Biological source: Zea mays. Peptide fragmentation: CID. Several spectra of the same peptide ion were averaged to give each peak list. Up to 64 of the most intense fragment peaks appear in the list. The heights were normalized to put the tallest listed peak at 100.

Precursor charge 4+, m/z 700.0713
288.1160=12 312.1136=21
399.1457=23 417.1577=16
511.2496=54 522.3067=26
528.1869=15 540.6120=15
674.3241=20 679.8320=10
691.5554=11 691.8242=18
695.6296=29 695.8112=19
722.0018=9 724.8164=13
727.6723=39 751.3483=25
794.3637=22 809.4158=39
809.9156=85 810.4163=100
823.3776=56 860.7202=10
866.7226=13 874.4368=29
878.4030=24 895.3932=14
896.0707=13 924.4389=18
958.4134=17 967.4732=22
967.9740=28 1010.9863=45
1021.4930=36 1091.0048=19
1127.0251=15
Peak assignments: y4 522.31, y7 +GTE 809.42, y8 +N(+0.98) 924.44, y9 +P 1021.49, y9^2+ 511.25, y14^2+ 809.92, y15^2+ +E 874.44, y16^2+ +W 967.47, y17^2+ +S 1010.99, y17^3+ 674.32, y18^2+ +C(+57.02) 1091.00, y18^3+ 727.67, y19^3+ +A 751.35, y20^3+ +E 794.36, y21^3+ +S 823.38, y23^3+ +SE 895.39, b4 417.16, b3-18 312.11, b4-18 399.15, b5-18 528.19, parent-17^4+ 695.81, SEA internal 288.12, y14^2+ iso1 810.42, y16^2+ iso1 967.97
Peptide candidates:
1. (+42.01)-ASESEAC(+57.02)SWEPHLLHPN(+0.98)GTEPLHR (0.99)
Formula: C120H177N35O41S; Monoisotopic mass: 2796.2562 Da; Stretches of unproven order: S2-E3, P11-H15, G18-E20, P21-R24